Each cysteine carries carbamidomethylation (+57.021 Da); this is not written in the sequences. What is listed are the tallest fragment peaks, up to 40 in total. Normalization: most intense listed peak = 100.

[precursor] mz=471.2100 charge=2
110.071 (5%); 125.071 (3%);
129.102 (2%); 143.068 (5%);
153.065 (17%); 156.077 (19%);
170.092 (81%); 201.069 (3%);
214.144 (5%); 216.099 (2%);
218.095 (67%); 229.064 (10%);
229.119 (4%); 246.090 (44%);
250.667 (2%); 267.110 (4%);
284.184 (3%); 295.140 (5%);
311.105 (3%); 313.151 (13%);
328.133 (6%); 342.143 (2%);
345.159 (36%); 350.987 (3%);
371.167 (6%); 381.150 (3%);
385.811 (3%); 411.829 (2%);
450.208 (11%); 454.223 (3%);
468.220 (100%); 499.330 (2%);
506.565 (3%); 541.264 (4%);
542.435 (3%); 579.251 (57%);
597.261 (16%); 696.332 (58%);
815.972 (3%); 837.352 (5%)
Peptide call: NMVEPSQH (0.99)
PTMs: none | Chemical formula: C38H60N12O14S | Calculated monoisotopic mass: 940.4073 Da | Mass error: -1.9 ppm | Backbone bonds with an ion: 5 of 7 | Protein match: Regulator of G-protein signaling 20 (RGS20, O76081) | Taxon: Homo sapiens | Order taken from the database: N1-M2, S6-Q7
Labelled peaks: 110.07: immonium H | 156.08: y1 | 216.10: internal SQ | 218.10: a2 | 229.06: b2-NH3 | 229.12: internal VE | 246.09: b2 | 267.11: y2-NH3 | 295.14: internal PSQ-H2O | 313.15: internal PSQ | 328.13: b3-NH3 | 345.16: b3 | 371.17: y3 | 450.21: y4-H2O | 468.22: y4 | 579.25: y5-H2O | 597.26: y5 | 696.33: y6

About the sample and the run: In terms of species, the sample is from Homo sapiens. The fragmentation method was HCD.